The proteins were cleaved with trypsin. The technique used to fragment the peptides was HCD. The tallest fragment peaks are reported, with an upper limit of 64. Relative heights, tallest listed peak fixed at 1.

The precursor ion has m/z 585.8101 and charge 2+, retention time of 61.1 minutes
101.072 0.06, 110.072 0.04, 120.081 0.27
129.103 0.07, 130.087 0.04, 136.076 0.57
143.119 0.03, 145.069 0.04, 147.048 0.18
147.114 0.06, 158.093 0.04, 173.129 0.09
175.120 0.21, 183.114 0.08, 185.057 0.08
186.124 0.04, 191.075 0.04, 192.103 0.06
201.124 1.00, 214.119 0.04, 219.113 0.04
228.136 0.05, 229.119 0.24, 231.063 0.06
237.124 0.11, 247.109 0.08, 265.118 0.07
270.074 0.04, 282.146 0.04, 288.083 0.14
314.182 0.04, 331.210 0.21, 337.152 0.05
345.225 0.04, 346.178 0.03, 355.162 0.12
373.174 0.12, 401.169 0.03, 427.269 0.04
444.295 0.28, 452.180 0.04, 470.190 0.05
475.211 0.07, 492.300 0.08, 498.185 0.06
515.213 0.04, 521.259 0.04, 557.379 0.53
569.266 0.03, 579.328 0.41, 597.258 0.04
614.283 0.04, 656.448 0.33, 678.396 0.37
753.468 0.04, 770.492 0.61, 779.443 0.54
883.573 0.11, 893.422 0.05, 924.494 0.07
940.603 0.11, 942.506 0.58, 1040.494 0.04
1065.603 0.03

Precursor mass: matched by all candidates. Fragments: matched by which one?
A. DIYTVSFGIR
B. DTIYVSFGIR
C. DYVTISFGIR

Answer: A (DIYTVSFGIR). The counts of b and y ions that match are 7 for A, 5 for B and 4 for C.

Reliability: highly likely, 90%
Peak annotations:
  175.120 y1
  345.225 y3
  579.328 y5
  678.396 y6
  779.443 y7
  942.506 y8
  229.119 b2
  158.093 y1-NH3
  924.494 y8-H2O
  201.124 a2
  237.124 int(YT-CO)
  247.109 int(YT-H2O)
  265.118 int(YT)
  120.081 Imm-F
  136.076 Imm-Y